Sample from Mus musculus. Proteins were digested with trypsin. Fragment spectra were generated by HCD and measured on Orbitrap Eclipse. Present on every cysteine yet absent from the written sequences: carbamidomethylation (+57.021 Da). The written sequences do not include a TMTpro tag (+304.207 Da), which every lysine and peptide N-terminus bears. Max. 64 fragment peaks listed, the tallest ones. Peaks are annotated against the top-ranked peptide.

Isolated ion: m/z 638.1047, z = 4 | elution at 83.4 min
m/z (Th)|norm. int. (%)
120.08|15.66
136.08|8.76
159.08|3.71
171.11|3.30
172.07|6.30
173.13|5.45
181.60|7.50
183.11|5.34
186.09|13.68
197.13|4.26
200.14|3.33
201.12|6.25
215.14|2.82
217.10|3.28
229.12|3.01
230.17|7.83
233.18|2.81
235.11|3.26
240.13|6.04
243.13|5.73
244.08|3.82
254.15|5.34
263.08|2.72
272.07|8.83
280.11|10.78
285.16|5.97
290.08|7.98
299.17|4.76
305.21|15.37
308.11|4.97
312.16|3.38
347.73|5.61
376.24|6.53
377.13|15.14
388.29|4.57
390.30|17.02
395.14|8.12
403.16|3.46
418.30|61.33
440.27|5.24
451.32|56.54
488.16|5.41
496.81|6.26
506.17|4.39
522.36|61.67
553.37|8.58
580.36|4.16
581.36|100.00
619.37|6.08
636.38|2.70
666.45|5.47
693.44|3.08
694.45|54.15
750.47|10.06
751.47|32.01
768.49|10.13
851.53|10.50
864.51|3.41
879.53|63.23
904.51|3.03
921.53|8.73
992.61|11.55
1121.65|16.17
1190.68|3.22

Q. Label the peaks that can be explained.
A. 451.32 -> y1 | 522.36 -> y2 | 750.47 -> y4 | 864.51 -> y5 | 921.53 -> y6 | 418.30 -> b1 | 581.36 -> b2 | 694.45 -> b3 | 751.47 -> b4 | 879.53 -> b5 | 992.61 -> b6 | 1121.65 -> b7 | 619.37 -> y3-H2O | 904.51 -> y6-NH3 | 390.30 -> a1 | 553.37 -> a2 | 666.45 -> a3 | 851.53 -> a5 | 171.11 -> LG internal | 172.07 -> GN internal | 173.13 -> SL-CO internal | 183.11 -> SL-H2O internal | 186.09 -> GQ internal | 201.12 -> SL internal | 215.14 -> LE-CO internal | 217.10 -> FS-H2O internal | 229.12 -> LD internal | 235.11 -> FS internal | 243.13 -> LE internal | 272.07 -> EC-H2O internal | 280.11 -> CF-CO internal | 285.16 -> LGN internal | 290.08 -> EC internal | 299.17 -> LGQ internal | 308.11 -> CF internal | 377.13 -> CFS-H2O internal | 395.14 -> CFS internal | 403.16 -> LEC internal | 120.08 -> imm F | 136.08 -> imm Y | 305.21 -> tag ion

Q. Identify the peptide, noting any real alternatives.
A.
1. IYLGQLECFSLGNLDAK: 99%

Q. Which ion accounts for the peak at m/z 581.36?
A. m/z 581.36, ion b2, the first 2 residues (IY), charge 1+.

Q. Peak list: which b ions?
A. b1, b2, b3, b4, b5, b6 and b7.

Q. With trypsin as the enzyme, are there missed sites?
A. No.